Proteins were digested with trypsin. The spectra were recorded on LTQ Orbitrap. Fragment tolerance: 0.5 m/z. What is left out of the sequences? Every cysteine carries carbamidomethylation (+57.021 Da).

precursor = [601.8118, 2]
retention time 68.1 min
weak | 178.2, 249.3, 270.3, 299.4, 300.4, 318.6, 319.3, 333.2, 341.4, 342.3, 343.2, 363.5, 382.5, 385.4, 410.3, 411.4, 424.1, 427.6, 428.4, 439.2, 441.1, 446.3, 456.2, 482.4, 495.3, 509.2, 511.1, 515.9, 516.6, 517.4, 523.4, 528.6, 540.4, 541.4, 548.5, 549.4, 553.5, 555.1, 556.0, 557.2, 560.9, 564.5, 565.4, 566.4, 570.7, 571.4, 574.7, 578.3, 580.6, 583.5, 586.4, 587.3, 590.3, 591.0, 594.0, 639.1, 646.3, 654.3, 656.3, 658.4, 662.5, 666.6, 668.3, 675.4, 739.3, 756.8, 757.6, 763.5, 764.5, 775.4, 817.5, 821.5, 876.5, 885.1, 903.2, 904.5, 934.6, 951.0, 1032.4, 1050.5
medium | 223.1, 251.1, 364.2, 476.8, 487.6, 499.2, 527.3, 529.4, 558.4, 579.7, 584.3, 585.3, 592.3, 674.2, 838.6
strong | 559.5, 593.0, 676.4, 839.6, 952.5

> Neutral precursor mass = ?
The calculation (m/z − 1.00728) × 2 returns 1201.609 Da.

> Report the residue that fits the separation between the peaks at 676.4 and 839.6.
For a gap of 163.2, the match is tyrosine (Y), with residue mass 163.1.

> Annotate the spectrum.
300.4: y2; 428.4: y3; 529.4: y4; 676.4: y5; 839.6: y6; 952.5: y7; 476.8: y7++; 558.4: y8++; 251.1: b2; 364.2: b3; 527.3: b4; 674.2: b5; 775.4: b6; 903.2: b7; 1050.5: b8; 410.3: y3-H2O; 658.4: y5-H2O; 821.5: y6-H2O; 934.6: y7-H2O; 509.2: b4-H2O; 656.3: b5-H2O; 223.1: a2; 499.2: a4; 593.0: parent-H2O++

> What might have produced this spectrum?
SYLYFTQFK[Label:13C(6)]
Confidence: confident, 99%

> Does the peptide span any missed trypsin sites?
Zero.